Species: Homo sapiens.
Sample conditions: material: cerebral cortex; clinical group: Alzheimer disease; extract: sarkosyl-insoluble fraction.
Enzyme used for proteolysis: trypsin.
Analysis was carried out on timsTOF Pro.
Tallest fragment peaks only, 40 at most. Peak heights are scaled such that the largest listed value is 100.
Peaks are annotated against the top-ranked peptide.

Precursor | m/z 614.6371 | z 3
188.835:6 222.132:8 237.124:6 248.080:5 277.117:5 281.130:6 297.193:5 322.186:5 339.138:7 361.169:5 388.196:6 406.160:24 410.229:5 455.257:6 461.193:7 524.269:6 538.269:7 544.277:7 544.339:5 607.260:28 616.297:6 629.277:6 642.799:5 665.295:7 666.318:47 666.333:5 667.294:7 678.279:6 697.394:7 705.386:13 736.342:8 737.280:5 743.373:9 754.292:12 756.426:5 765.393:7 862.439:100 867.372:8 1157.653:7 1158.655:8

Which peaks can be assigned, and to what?
y2 +FR (322.186) | y4 +ES (538.269) | y6 +GA (666.318) | y7 +V (765.393) | y8 +P (862.439) | b5 (607.260) | b6 +M[+15.9949] (754.292) | b7 +I (867.372) | internal EF (277.117)

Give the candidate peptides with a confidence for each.
AMQEFM[+15.9949]ILPVGAESFR
Probability correct: 90%
Runners-up: AM[+15.9949]QEFMILPVGAESFR, probability 5%
Same sequence; the site is what is uncertain.

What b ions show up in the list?
b5, b6 and b7.

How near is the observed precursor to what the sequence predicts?
The m/z should be 614.6357 in theory, so the error is +2.3 ppm.

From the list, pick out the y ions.
y2, y4, y6, y7 and y8.

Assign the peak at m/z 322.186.
Peak at m/z 322.186, assigned y2: the last 2 residues (FR), charge 1+.